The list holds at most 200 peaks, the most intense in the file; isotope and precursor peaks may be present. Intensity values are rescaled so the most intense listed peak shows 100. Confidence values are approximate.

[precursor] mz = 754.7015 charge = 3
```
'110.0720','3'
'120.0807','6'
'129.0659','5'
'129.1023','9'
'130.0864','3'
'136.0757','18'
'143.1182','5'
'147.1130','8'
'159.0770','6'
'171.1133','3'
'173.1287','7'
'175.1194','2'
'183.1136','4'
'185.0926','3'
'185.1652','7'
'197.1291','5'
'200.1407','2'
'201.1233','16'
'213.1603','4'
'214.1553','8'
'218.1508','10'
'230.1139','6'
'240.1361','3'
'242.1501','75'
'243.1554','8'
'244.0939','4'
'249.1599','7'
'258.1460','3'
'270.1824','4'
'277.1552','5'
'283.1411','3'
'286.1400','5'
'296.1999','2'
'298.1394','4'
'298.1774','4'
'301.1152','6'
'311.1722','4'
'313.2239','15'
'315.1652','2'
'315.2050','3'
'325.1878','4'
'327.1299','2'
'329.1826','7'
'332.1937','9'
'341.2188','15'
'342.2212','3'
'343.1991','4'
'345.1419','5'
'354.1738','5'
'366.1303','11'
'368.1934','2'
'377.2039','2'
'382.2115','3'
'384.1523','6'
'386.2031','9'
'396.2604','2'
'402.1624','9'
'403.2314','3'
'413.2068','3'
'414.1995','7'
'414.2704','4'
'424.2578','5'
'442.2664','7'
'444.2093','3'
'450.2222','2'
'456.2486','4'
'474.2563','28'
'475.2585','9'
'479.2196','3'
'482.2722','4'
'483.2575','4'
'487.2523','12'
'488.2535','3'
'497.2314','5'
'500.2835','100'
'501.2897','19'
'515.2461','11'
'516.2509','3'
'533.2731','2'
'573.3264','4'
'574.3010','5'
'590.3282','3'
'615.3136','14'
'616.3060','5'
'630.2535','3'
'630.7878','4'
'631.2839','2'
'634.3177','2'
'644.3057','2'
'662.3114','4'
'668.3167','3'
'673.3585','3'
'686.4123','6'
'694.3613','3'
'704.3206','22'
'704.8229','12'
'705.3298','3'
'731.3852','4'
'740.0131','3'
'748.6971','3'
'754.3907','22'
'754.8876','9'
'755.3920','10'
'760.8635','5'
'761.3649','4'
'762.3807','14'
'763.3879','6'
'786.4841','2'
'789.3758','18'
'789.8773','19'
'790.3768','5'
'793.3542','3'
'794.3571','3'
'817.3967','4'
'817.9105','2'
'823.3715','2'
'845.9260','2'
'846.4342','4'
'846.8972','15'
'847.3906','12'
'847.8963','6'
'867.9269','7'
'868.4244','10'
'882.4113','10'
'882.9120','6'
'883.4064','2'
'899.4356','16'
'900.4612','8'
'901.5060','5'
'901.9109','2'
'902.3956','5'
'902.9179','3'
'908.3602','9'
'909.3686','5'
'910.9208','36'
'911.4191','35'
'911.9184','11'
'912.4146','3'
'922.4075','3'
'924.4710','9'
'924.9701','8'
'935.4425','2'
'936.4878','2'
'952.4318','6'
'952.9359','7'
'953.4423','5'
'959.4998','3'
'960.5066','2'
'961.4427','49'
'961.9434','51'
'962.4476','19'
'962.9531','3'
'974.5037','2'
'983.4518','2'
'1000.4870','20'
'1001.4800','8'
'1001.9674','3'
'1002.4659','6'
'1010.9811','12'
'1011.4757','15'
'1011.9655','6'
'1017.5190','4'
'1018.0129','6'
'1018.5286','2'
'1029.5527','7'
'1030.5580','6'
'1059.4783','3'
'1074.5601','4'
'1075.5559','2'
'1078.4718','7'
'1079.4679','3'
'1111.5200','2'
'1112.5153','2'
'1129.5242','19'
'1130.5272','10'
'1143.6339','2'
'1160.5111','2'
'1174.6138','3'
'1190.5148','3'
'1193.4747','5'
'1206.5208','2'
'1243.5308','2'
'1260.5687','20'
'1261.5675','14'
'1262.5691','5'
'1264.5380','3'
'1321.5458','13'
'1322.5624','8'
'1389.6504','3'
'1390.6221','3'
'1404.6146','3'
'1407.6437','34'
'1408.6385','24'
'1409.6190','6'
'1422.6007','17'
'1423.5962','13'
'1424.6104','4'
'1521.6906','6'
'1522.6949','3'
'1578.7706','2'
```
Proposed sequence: AGIVTGADGIFMETHFDPANAK
Posterior probability: 0.99
Formula: C100H152N26O32S
Calculated mass: 2261.0787 Da
Precursor mass error: +1.8 ppm
Matched intensity: 64%
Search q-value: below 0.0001
From protein: 3-deoxy-8-phosphooctulonate synthase (Celly_2269, F0RG98)
Position in protein: 222-243
Protein's organism: Cellulophaga lytica
Precursor neutral mass: 2261.083 Da
Residues whose order the peaks leave open: A1-G2
Matched peaks: 110.0720 -> imm H, 120.0807 -> imm F, 129.0659 -> b2, 129.1023 -> y1-H2O, 130.0864 -> y1-NH3, 143.1182 -> GI-CO internal, 147.1130 -> y1, 159.0770 -> TG internal, 171.1133 -> GI internal, 185.1652 -> IV-CO internal, 200.1407 -> y2-H2O, 201.1233 -> y2-NH3, 213.1603 -> IV internal, 214.1553 -> a3, 218.1508 -> y2, 230.1139 -> TGA internal, 240.1361 -> VTG-H2O internal, 242.1501 -> b3, 243.1554 -> b3 13C, 244.0939 -> GAD internal, 258.1460 -> VTG internal, 270.1824 -> GIV internal, 283.1411 -> PAN internal, 286.1400 -> DGI internal, 301.1152 -> GADG internal, 313.2239 -> a4, 315.1652 -> y3-NH3, 329.1826 -> VTGA internal, 332.1937 -> y3, 341.2188 -> b4, 342.2212 -> b4 13C, 345.1419 -> TGAD internal, 386.2031 -> y4-NH3, 403.2314 -> y4, 414.2704 -> a5, 424.2578 -> b5-H2O, 442.2664 -> b5, 450.2222 -> y8^2+, 483.2575 -> y5-NH3, 500.2835 -> y5, 501.2897 -> y5 13C, 615.3136 -> y6, 630.7878 -> y11^2+, 631.2839 -> y11^2+ 13C, 704.3206 -> y12^2+, 704.8229 -> y12^2+ 13C, 705.3298 -> y12^2+ 13C2, 748.6971 -> precursor-H2O^3+, 760.8635 -> y13^2+, 761.3649 -> y13^2+ 13C, 762.3807 -> y7, 763.3879 -> y7 13C, 789.3758 -> y14^2+, 789.8773 -> y14^2+ 13C, 790.3768 -> y14^2+ 13C2, 846.8972 -> y15^2+, 882.4113 -> y16^2+, 882.9120 -> y16^2+ 13C, 883.4064 -> y16^2+ 13C2, 899.4356 -> y8, 901.9109 -> y17-H2O^2+, 902.3956 -> y17-NH3^2+, 910.9208 -> y17^2+, 911.4191 -> y17^2+ 13C, 911.9184 -> y17^2+ 13C2, 912.4146 -> y17^2+ 13C3, 952.4318 -> y18-H2O^2+, 952.9359 -> y18-H2O^2+ 13C, 953.4423 -> y18-H2O^2+ 13C2, 961.4427 -> y18^2+, 961.9434 -> y18^2+ 13C, 962.4476 -> y18^2+ 13C2, 962.9531 -> y18^2+ 13C3, 983.4518 -> y9-NH3, 1000.4870 -> y9, 1001.9674 -> y19-H2O^2+, 1002.4659 -> y19-NH3^2+, 1010.9811 -> y19^2+, 1011.4757 -> y19^2+ 13C, 1111.5200 -> y10-H2O, 1112.5153 -> y10-H2O 13C, 1129.5242 -> y10, 1130.5272 -> y10 13C, 1243.5308 -> y11-NH3, 1260.5687 -> y11, 1261.5675 -> y11 13C, 1262.5691 -> y11 13C2, 1390.6221 -> y12-NH3, 1407.6437 -> y12, 1408.6385 -> y12 13C

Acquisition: Species listed for the study: Cellulophaga lytica and Pseudosulfitobacter pseudonitzschiae. Sample conditions: material: cells from agar colonies; medium: RMAR agar (1.2% agar). Cleaved with trypsin. The fragmentation method was HCD, and the measurements were made on Orbitrap Exploris 480.